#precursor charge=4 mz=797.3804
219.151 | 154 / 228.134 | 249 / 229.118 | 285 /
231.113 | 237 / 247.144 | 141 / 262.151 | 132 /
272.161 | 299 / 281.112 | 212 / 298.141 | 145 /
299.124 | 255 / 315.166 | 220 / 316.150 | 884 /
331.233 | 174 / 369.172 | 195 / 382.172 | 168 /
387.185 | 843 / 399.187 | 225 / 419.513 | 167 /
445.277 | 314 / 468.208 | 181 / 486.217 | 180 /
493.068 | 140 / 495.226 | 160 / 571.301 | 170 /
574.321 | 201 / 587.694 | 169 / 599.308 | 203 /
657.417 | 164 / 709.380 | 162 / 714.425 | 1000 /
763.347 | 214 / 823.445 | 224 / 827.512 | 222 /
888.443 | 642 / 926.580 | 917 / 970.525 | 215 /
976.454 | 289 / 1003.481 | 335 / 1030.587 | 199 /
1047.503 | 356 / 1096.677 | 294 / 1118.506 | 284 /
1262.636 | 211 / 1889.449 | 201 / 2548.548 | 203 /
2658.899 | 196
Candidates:
1) ALSDLTSINMHDLESGRLDDDQWENLAK 0.90
PTMs: none
Elemental formula: C134H212N38O50S
Theoretical neutral mass: 3185.4935 Da
Cleavages seen: 8 of 27
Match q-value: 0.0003
Protein: Replicative DNA helicase DnaB (dnaB, O25916)
Organism: Helicobacter pylori
Measured neutral mass: 3185.492 Da
Explained peaks: y3 (331.233), y4 (445.277), y5 (574.321), y7 (888.443), y8 (1003.481), y9 (1118.506), b3 (272.161), b4 (387.185), b4-18 (369.172), int LSD-18 (298.141), int SIN (315.166), int LSD (316.150), int HDLE (495.226)

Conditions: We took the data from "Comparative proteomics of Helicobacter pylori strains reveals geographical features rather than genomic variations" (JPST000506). The protease here was trypsin.